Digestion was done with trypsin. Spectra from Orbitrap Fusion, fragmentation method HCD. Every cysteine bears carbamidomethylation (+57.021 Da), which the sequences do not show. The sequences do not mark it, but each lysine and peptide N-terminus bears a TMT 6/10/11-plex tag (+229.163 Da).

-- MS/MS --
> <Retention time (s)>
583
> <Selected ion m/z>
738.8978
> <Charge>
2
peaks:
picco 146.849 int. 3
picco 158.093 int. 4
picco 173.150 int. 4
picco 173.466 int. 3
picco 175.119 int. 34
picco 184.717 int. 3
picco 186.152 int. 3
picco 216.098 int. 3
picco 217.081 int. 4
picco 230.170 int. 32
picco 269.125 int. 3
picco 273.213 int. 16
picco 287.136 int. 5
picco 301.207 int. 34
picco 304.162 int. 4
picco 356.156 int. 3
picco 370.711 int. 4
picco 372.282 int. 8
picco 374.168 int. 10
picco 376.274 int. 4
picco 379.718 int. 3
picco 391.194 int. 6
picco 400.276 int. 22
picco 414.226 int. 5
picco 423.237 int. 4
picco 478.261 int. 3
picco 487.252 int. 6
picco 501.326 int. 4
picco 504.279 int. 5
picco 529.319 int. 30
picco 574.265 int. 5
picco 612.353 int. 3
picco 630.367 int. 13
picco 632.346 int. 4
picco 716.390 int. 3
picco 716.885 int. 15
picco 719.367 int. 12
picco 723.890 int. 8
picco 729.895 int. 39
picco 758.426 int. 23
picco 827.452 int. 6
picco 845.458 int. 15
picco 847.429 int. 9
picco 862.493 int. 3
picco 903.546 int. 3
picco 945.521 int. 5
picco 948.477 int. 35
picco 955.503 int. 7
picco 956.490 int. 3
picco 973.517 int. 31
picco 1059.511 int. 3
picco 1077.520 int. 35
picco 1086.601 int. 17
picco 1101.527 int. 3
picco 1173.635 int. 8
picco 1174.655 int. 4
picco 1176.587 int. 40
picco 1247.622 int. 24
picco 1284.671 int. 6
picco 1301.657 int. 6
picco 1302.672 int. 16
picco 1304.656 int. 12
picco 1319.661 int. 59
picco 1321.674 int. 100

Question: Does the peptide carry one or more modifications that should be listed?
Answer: None to report.

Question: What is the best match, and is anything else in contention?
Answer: AVETQSQLSER
Reliability: 0.99

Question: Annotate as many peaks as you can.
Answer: {"y1-NH3": 158.09, "y1": 175.12, "internal QS": 216.10, "internal SE": 217.08, "whole tag": 230.17, "a1": 273.21, "y2-NH3": 287.14, "b1": 301.21, "y2": 304.16, "a2": 372.28, "y3-NH3": 374.17, "y3": 391.19, "b2": 400.28, "y4-NH3": 487.25, "a3": 501.33, "y4": 504.28, "b3": 529.32, "b4-H2O": 612.35, "b4": 630.37, "y6": 719.37, "precursor-H2O 2+": 729.90, "b5": 758.43, "b6-H2O": 827.45, "b6": 845.46, "y7": 847.43, "a7": 945.52, "y8": 948.48, "b7-H2O": 955.50, "b7-NH3": 956.49, "b7": 973.52, "y9-H2O": 1059.51, "y9": 1077.52, "b8": 1086.60, "b9": 1173.64, "y10": 1176.59, "b10-H2O": 1284.67, "b10": 1302.67}

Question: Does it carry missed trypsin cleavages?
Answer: No site was missed.

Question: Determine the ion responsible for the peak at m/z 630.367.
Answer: Ion b4 is the peak at m/z 630.367: the first 4 residues (AVET), charge 1+.

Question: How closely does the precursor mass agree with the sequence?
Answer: Against the calculated m/z of 738.8964, the error is +1.9 ppm.